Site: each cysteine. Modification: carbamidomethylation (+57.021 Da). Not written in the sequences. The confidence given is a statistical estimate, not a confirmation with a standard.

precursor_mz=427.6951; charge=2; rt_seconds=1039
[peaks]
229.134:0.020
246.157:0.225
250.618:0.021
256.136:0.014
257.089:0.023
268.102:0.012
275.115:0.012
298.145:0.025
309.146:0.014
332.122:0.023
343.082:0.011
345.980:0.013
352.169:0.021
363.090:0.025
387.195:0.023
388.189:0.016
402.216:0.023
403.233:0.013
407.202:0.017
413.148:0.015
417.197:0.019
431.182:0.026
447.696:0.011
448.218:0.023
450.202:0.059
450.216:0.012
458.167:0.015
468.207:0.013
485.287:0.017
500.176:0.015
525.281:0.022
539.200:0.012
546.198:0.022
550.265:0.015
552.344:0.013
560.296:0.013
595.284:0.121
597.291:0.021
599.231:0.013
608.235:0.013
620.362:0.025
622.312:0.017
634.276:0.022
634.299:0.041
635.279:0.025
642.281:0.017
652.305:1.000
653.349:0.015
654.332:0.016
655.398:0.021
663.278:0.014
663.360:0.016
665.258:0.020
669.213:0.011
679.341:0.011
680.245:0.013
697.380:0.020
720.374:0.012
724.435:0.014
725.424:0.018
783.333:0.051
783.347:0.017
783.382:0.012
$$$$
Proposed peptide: AMGFSDAR
Assignment confidence: secure, 99%
Not ruled out: none
Molecular formula: C35H55N11O12S
Theoretical neutral mass: 853.3752 Da
Precursor mass error: +0.5 ppm
Backbone bonds with an ion: 5 of 7
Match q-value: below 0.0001
Protein match: Carbamoyl phosphate synthase large chain (carB, Q57C24)
Protein positions: 548-555
Measured neutral mass: 853.376 Da
Residues whose order the peaks leave open: S5-D6, A7-R8
Matched peaks: 229.134 [y2-NH3] | 246.157 [y2] | 298.145 [y5^2] | 448.218 [y4] | 595.284 [y5] | 634.299 [y6-H2O] | 635.279 [y6-NH3] | 652.305 [y6] | 783.347 [y7]

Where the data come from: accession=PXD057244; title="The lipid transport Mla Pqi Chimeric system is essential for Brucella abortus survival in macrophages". Species: Brucella abortus. Experimental condition: material: cell lysate; extract: Strep-tag affinity pull-down of MpcA (MagStrep XT beads). Enzyme used for proteolysis: trypsin. Instrument | timsTOF Pro.